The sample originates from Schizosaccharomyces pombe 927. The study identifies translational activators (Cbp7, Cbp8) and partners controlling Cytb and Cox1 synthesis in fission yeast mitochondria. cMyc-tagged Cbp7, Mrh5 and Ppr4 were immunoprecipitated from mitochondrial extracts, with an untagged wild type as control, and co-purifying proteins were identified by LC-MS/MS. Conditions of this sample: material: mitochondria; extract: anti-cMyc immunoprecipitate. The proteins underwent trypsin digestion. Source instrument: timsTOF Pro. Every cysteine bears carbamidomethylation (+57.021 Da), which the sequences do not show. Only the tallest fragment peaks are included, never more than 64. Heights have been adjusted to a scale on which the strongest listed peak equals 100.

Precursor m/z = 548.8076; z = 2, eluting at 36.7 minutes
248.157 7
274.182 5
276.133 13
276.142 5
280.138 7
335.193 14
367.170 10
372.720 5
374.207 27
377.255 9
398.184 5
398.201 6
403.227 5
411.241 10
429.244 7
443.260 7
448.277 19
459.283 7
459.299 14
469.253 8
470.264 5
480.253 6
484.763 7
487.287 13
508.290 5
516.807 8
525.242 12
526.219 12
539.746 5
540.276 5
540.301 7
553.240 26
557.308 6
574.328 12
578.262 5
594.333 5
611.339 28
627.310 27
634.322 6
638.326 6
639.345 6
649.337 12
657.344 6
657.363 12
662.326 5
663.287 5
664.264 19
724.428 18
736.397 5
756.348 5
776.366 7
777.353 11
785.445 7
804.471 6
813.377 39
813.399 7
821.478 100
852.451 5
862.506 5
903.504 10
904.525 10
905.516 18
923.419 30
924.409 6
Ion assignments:
248.157 y_2 +TK
335.193 y_3 +S
448.277 y_4 +L
611.339 y_5 +Y
724.428 y_6 +L
821.478 y_7 +P
411.241 y_7(2+)
484.763 y_8(2+) +M[Oxidation]
276.133 b_2 +KM[Oxidation]
649.337 b_5 +PLY
469.253 b_4-NH3
516.807 precursor-CH4SO(2+)
540.301 precursor-NH3(2+)
374.207 int(PLY)
Peptide call: KM[Oxidation]PLYLSTK (confident)
Mods: oxidation on M2 | Formula: C50H85N11O14S | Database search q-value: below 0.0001 | Protein's organism: Schizosaccharomyces pombe | Order not fixed by the main ion series: T8-K9